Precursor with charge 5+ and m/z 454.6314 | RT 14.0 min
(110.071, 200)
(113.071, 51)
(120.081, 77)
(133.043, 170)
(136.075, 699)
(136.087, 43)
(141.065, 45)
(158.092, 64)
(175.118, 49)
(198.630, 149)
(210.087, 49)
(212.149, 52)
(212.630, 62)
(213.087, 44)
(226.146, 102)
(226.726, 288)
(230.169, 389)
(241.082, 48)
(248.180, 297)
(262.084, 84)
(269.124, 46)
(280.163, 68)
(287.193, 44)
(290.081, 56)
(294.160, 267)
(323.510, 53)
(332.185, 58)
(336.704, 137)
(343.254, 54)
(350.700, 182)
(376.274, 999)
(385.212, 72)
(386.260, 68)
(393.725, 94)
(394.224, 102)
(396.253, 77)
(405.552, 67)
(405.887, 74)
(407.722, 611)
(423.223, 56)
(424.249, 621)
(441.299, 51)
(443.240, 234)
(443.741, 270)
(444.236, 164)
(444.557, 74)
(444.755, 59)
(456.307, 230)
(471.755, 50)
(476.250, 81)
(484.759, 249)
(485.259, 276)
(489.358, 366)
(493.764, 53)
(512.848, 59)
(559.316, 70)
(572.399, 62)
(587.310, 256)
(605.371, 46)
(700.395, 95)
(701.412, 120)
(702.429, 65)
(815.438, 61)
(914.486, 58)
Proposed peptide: (+229.16)-GHYLNATAGTC(+57.02)EEM(+15.99)IK(+229.16)
Confidence: 0.50
Close rivals: (+229.16)-GHYLNATAGTC(+57.02)EEM(+15.99)LK(+229.16) - 0.50
Measured neutral mass: 2268.121 Da
What each peak is under the best match:
y(1): 376.274
y(2): 489.358
b(1): 287.193
b(2): 424.249
b(2)(2+): 212.630
b(3): 587.310
b(3)(2+): 294.160
b(4): 700.395
b(4)(2+): 350.700
b(5)(2+): 407.722
b(6)(2+): 443.240
b(7)(2+): 493.764
y(3)-CH4SO: 572.399
b(7)-H2O(2+): 484.759
a(2): 396.253
a(3): 559.316
int TC(+57.02): 262.084
int C(+57.02)E: 290.081
immonium H: 110.071
immonium C(cam): 133.043
immonium Y: 136.075
intact tag: 230.169
b(7)-H2O(2+) isotope: 485.259

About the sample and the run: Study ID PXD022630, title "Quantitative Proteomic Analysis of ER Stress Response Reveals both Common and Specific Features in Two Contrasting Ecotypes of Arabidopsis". The sample analysed here came from Arabidopsis thaliana. The peptides result from digestion with trypsin. Setup: Q Exactive, HCD.